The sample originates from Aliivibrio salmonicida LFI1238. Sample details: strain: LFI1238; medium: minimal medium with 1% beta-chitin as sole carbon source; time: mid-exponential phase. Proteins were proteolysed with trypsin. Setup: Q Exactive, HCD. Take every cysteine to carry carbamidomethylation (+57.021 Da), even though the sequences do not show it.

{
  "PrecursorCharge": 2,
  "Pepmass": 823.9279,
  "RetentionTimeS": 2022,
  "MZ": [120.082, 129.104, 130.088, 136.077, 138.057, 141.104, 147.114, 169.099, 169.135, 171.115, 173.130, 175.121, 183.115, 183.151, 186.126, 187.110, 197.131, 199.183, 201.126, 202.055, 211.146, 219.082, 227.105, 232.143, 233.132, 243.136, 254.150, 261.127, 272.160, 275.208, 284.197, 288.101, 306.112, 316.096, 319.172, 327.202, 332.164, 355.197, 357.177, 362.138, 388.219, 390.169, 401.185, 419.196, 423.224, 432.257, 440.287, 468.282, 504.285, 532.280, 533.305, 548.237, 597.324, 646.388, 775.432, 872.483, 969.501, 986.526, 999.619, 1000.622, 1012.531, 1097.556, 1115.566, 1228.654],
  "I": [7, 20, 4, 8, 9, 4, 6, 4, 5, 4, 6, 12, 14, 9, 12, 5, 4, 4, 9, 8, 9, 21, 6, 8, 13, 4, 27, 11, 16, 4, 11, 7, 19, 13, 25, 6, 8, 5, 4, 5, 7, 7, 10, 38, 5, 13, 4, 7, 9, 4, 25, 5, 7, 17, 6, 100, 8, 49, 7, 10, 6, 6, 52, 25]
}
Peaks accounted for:
175.121  y1
232.143  y2
319.172  y3
432.257  y4
533.305  y5
646.388  y6
775.432  y7
388.219  y7^2+
872.483  y8
986.526  y9
1115.566  y10
1228.654  y11
201.126  b2
272.160  b3
419.196  b4
532.280  b5
969.501  y9-NH3
1097.556  y10-H2O
183.115  b2-H2O
254.150  b3-H2O
355.197  b4-CH4SO
401.185  b4-H2O
468.282  b5-CH4SO
597.324  b6-CH4SO
173.130  a2
504.285  a5
219.082  internal AM[Oxidation]
227.105  internal PE
233.132  internal M[Oxidation]I-CO
243.136  internal IE
261.127  internal M[Oxidation]I
288.101  internal SAM[Oxidation]-H2O
306.112  internal SAM[Oxidation]
332.164  internal AM[Oxidation]I
357.177  internal IEN
390.169  internal M[Oxidation]IE
ID: LSAM[Oxidation]IENPELTISGR, probability 99%
Chemical formula: C69H119N19O25S
Theoretical neutral mass: 1645.8345 Da
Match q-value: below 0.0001
Protein: Glutamate--cysteine ligase (gshA, B6EGB3)
Residues: 434-448
Species: Aliivibrio salmonicida